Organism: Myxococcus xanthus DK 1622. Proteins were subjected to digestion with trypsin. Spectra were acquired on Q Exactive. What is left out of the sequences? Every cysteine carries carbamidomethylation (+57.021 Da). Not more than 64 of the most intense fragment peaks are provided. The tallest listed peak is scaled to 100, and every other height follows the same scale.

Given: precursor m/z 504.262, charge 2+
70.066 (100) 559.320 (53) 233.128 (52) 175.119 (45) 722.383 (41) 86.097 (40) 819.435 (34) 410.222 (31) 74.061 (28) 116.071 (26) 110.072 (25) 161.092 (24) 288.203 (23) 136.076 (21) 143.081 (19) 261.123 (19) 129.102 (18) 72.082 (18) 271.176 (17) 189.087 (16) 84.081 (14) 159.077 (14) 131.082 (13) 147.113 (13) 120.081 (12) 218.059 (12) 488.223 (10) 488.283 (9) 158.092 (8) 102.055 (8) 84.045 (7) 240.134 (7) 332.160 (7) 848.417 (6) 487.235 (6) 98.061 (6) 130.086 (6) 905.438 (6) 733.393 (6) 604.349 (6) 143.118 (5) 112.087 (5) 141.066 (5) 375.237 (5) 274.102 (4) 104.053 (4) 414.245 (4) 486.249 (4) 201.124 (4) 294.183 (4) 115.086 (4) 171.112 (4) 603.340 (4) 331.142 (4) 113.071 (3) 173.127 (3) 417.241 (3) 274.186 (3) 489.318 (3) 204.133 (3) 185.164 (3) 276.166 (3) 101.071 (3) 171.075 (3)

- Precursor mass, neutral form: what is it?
  Using (m/z − 1.00728) × 2, the mass is 1006.509 Da.

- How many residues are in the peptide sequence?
  Residues: 9.

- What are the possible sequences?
  STPYAAELR 99%

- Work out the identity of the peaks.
  70.066 Imm-P, 74.061 Imm-T, 84.045 Imm-E-18, 86.097 Imm-L/I, 102.055 Imm-E, 112.087 Imm-R-17, 115.086 int(AA-28), 136.076 Imm-Y, 143.081 int(AA), 158.092 y1-17, 161.092 a2, 171.075 b2-18, 175.119 y1, 189.087 b2, 233.128 int(PY-28), 261.123 int(PY), 271.176 y2-17, 288.203 y2, 332.160 int(PYA), 410.222 y7^2+, 417.241 y3, 488.283 y4, 559.320 y5, 722.383 y6, 819.435 y7

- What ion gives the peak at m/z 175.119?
  The peak at m/z 175.119 is assigned to y1, which represents the last residue (R), charge 1+.

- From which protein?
  Non-ribosomal peptide synthase/polyketide synthase (MXAN_4299, Q1D4E9), residues 2819 to 2827.